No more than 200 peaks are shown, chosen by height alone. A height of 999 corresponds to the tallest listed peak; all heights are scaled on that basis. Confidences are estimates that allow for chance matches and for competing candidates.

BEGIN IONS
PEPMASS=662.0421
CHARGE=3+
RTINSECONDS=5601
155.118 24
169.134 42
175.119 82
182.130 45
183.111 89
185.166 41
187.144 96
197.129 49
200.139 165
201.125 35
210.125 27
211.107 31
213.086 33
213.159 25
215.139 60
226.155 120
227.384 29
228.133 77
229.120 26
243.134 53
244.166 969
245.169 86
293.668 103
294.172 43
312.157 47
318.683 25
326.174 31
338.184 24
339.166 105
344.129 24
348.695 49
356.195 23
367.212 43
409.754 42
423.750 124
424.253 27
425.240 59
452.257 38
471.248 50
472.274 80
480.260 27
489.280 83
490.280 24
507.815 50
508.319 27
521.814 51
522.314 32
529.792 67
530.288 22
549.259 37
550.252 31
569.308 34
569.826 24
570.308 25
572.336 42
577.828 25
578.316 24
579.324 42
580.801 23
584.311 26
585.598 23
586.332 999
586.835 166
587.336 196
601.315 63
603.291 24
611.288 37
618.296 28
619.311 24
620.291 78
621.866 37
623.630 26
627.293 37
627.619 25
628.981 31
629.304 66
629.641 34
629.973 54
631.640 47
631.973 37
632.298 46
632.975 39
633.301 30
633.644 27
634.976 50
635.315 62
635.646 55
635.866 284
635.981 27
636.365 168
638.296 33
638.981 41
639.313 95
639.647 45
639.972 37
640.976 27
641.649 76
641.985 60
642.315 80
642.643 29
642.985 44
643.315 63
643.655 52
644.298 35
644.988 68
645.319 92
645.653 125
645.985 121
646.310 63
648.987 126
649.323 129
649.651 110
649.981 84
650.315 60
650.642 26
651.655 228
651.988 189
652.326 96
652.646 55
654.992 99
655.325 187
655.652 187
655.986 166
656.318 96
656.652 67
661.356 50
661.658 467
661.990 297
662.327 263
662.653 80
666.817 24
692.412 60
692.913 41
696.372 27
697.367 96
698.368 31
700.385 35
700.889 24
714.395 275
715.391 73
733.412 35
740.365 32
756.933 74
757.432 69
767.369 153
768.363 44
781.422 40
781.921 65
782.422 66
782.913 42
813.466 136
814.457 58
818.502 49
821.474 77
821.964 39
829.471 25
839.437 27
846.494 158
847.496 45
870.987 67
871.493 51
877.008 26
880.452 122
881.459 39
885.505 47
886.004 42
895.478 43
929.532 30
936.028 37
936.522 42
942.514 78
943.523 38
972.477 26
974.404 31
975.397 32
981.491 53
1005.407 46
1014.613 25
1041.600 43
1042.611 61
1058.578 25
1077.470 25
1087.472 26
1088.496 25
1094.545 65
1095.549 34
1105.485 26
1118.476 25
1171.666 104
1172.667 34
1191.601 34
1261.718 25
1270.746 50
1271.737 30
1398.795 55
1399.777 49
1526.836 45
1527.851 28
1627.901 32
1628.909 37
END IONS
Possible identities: {"ITQHRPLPVEVLELDPK": 0.90}
PTMs: none; Molecular formula: C90H150N24O26; Calculated mass: 1983.1153 Da; Mass error: -5.5 ppm; Share of listed intensity explained: 42%; Source protein: Pyruvate oxidase (spxB, Q54970); Protein positions: 538-554; Taxon: Streptococcus pneumoniae; Neutral mass: 1983.104 Da; Order not fixed by the main ion series: L14-D15, P16-K17
Fragment annotation:
185.17 VL-CO internal
187.14 a2
197.13 b2-H2O
201.13 VE-CO internal
211.11 VE-H2O internal
213.09 DP internal
213.16 VL internal
215.14 b2
226.16 y2-H2O
228.13 y4-NH3^2
229.12 VE internal
243.13 LE internal
244.17 y2
245.17 y2 13C
318.68 b5^2
326.17 b3-NH3
348.70 y6-H2O^2
367.21 b6^2
423.75 b7^2
424.25 b7^2 13C
425.24 PVEV internal
471.25 EVLE internal
472.27 y4
480.26 b4
521.81 b9^2
522.31 b9^2 13C
569.83 y10^2
577.83 b10-NH3^2
586.33 b10^2
586.84 b10^2 13C
587.34 b10^2 13C2
601.32 y5
635.87 b11^2
636.37 b11^2 13C
692.41 b12^2
692.91 b12^2 13C
697.37 y6-NH3
698.37 y6-NH3 13C
714.40 y6
733.41 b6
756.93 b13^2
757.43 b13^2 13C
813.47 y7
818.50 a7
821.47 y14^2
829.47 b7-NH3
846.49 b7
847.50 b7 13C
870.99 b15^2
871.49 b15^2 13C
885.51 y15^2
886.00 y15^2 13C
936.03 y16^2
936.52 y16^2 13C
942.51 y8
943.52 y8 13C
1041.60 y9
1042.61 b9
1171.67 b10
1172.67 b10 13C
1270.75 b11

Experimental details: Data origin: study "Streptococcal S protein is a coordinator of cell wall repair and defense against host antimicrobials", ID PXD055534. The material is from Streptococcus pneumoniae D39. Sample details: strain: D39; material: cell lysate; medium: C+Y medium; time: exponential phase (OD600 0.2); extract: GFP-Trap pull-down. enzyme=trypsin. Acquisition instrument: Orbitrap Exploris 480.